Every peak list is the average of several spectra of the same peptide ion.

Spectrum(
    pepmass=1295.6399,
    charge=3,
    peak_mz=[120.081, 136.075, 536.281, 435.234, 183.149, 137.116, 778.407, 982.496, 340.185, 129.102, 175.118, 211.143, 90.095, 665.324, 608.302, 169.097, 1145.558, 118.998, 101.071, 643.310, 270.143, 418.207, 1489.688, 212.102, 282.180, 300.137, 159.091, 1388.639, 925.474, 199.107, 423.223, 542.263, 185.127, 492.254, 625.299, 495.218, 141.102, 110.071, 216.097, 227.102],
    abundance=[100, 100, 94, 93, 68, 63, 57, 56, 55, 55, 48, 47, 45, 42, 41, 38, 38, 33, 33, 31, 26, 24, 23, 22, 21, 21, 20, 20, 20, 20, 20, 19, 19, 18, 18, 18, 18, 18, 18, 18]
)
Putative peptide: VCPIETPEGPNIGLINSLSVYAQTNEYGFLETPYR
Assignment confidence: highly likely
Modifications: none
Molecular formula: C175H266N42O56S
Cleavages seen: 13 of 34
Protein match: DNA-directed RNA polymerase subunit beta (rpoB, P0A8V2)
Assigned peaks:
101.071,Imm-Q
120.081,Imm-F
136.075,Imm-Y
175.118,y1+
183.149,internal PI-CO
199.107,internal TP
211.143,internal PI
212.102,internal PN
216.097,internal TN
227.102,internal PE
300.137,b3+
340.185,internal PIE
418.207,y3-NH3+
435.234,y3+
495.218,internal PEGPN
536.281,y4+
542.263,b5+
608.302,internal PEGPNI
625.299,b6-H2O+
643.310,b6+
665.324,y5+
778.407,y6+
925.474,y7+
982.496,y8+
1145.558,y9+
1388.639,y11+
1489.688,y12+

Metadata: The analysed material came from Escherichia coli. Fragment ions were generated by HCD.